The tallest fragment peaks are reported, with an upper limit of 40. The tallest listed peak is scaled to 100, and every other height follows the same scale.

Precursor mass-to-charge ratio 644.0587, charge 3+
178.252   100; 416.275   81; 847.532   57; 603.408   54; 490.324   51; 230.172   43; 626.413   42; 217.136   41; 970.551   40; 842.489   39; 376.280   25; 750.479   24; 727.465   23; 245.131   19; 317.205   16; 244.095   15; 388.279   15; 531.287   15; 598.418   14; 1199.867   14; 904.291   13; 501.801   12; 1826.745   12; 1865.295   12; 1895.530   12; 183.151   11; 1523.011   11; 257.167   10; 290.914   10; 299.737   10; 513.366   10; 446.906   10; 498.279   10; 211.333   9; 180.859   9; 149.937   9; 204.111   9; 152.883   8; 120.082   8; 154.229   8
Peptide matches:
  (tmt)-SVPLTDQLPFLNK(tmt)	0.99
Molecular formula: C84[13C]8H150N18[15N]2O24
Theoretical neutral mass: 1929.1341 Da
Precursor mass error: +10.4 ppm
Explained intensity: 65%
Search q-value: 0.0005
Source protein: ATP-dependent helicase/nuclease subunit A (addA, B8FXD7)
Protein positions: 334-346
Protein's organism: Desulfitobacterium hafniense
Observed mass: 1929.154 Da
Cleavage: one end was not made by the enzyme
Order taken from the database: P3-L4
Marked peaks: 416.275 (b2), 847.532 (y5), 603.408 (y3), 490.324 (y2), 230.172 (whole tag), 626.413 (b4), 217.136 (internal-PF-CO), 970.551 (b7), 842.489 (b6), 376.280 (y1), 750.479 (y4), 727.465 (b5), 245.131 (internal-PF), 317.205 (b1), 244.095 (internal-DQ), 388.279 (a2), 598.418 (a4), 120.082 (imm F)

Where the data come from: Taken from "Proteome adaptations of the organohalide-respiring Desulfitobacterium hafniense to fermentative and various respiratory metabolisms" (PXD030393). Sampled organism(s): Desulfitobacterium hafniense DCB-2. Recorded for this sample: strain: DCB-2; material: cells; extract: OFF-Gel peptide fraction; fraction: 05. For digestion, trypsin was used. Setup: Orbitrap Fusion Lumos, HCD.